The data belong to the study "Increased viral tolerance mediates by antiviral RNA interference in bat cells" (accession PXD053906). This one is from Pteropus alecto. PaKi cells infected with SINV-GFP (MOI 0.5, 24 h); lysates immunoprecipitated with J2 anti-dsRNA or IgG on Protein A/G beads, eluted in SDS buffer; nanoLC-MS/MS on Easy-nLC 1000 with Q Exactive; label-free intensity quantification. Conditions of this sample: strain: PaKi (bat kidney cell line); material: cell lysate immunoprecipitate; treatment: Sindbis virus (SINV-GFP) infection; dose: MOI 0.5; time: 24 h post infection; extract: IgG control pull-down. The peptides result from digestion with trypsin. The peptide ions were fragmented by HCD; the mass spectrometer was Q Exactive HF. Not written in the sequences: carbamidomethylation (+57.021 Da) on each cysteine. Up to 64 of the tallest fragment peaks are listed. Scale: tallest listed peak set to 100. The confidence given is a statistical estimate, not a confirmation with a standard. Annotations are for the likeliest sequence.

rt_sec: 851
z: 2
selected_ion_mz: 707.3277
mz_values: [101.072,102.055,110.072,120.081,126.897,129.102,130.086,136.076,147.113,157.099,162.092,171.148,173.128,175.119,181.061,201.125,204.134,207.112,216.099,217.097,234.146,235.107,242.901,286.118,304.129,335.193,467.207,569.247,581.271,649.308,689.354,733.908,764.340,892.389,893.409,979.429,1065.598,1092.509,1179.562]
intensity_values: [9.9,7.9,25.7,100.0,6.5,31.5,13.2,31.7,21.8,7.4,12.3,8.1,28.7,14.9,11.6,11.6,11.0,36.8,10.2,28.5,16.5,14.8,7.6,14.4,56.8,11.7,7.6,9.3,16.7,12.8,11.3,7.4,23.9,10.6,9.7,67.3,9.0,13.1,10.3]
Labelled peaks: Imm-F = 120.081, y9 = 979.429, b3-H2O = 304.129, a2 = 207.112, y1-H2O = 129.102, internal SL-CO = 173.128, b2-H2O = 217.097, y7 = 764.340, y1 = 147.113, y11-H2O 2+ = 581.271, y2 = 234.146, b2 = 235.107, y1-NH3 = 130.086, y10 = 1092.509, y6 = 649.308, y3 = 335.193, internal SL = 201.125, y8 = 892.389, y11 = 1179.562, internal SQ = 216.099, Imm-Q = 101.072, b8 = 893.409
Match: FSSLSQDQDATSK, confident
Chemical formula: C58H92N16O25
Calculated monoisotopic mass: 1412.6420 Da
Precursor error: -0.8 ppm
Intensity explained: 73%
From protein: LIM domain only protein 7 (PAL_GLEAN10020367, L5KHG9)